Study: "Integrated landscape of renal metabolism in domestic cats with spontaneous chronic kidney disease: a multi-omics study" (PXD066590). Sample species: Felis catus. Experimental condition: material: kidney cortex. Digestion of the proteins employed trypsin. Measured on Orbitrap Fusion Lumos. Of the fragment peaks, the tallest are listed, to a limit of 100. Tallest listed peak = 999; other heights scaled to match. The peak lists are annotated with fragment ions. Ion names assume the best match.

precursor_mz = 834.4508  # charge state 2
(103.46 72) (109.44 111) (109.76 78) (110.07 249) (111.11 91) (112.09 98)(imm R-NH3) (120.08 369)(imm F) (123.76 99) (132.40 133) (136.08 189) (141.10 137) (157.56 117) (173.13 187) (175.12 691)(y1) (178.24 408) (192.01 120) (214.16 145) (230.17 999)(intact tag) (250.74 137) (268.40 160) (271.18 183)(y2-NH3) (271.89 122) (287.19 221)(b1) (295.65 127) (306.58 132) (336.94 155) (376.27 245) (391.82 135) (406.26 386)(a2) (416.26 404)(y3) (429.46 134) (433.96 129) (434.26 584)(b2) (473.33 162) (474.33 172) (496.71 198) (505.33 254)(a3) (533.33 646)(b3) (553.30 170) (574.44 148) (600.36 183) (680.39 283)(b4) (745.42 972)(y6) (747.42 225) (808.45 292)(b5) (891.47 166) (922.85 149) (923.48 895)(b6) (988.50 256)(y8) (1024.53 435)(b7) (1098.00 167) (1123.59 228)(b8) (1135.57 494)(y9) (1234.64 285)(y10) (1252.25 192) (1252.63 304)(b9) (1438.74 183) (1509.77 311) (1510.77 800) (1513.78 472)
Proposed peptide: (+229.16)-GFVFQDTVEQLR 99%
Mass error: -0.7 ppm; Intensity explained: 56%; Backbone bonds with an ion: 10 of 11; Order not fixed by the main ion series: Q10-L11